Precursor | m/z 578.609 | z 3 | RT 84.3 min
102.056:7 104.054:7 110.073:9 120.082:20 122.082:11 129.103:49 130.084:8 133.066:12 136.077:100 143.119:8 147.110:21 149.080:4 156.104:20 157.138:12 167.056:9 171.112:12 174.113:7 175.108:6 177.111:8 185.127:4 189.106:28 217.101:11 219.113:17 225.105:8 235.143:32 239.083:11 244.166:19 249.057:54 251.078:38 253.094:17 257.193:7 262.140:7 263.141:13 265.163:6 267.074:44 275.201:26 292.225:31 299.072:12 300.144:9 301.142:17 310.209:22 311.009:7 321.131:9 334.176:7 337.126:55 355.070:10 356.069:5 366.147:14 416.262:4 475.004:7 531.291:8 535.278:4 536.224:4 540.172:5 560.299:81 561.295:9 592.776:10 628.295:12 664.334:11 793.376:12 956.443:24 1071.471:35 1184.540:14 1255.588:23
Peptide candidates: {"LCYVALDYEEEMKK": "99%"}
PTMs: none; Chemical formula: C77H120N16O25S2; Theoretical neutral mass: 1732.8052 Da; Share of listed intensity explained: 35%; Cleavages seen: 8 of 13; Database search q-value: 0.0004; Stretches of unproven order: L1-C2, Y3-V4, E10-K13
Peaks accounted for: 136.077 (imm Y), 129.103 (y1-H2O), 1071.471 (y8), 189.106 (a2), 956.443 (y7), 1255.588 (y10), 147.110 (y1), 366.147 (int. CYV), 1184.540 (y9), 628.295 (y10 2+), 793.376 (y6), 217.101 (b2), 664.334 (y5), 592.776 (y9 2+), 130.084 (y1-NH3), 334.176 (int. YVA), 102.056 (imm E), 104.054 (imm M)

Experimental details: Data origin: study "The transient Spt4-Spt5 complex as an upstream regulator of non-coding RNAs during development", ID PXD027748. The origin of the sample is Paramecium tetraurelia. The sample: material: whole-cell extract; time: beginning of sexual cycle (meiosis); medium: WGP medium, then starved; extract: anti-FLAG immunoprecipitate. The peptides result from digestion with trypsin. Spectra from Q Exactive.